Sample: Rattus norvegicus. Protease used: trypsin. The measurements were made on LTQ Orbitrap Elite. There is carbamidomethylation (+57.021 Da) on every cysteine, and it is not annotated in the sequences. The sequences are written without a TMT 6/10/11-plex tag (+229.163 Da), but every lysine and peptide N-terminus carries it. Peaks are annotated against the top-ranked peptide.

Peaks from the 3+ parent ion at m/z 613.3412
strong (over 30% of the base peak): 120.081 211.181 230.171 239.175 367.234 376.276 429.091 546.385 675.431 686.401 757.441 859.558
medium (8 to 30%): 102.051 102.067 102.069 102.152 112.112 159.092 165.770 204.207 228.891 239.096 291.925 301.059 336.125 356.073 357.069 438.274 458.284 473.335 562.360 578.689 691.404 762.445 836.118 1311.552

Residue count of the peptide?
A total of 12 residues.

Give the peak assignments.
376.28 y1 +K, 562.36 y2 +W, 691.40 y3 +E, 762.45 y4 +A, 458.28 b2 +VE, 686.40 b4 +LD, 757.44 b5 +A, 120.08 imm F, 159.09 imm W, 230.17 intact tag

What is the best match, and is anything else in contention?
VELDAATFAEWK, 0.99

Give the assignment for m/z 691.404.
m/z 691.404 is assigned as y3, that is, the last 3 residues (EWK), charge 1+.

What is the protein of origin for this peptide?
Alpha-N-acetylgalactosaminidase (Naga, Q66H12), residues 138 to 149 (not unique: other genes encoding it, 1).

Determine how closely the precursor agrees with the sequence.
Error in ppm: -0.5 (calculated m/z 613.3415).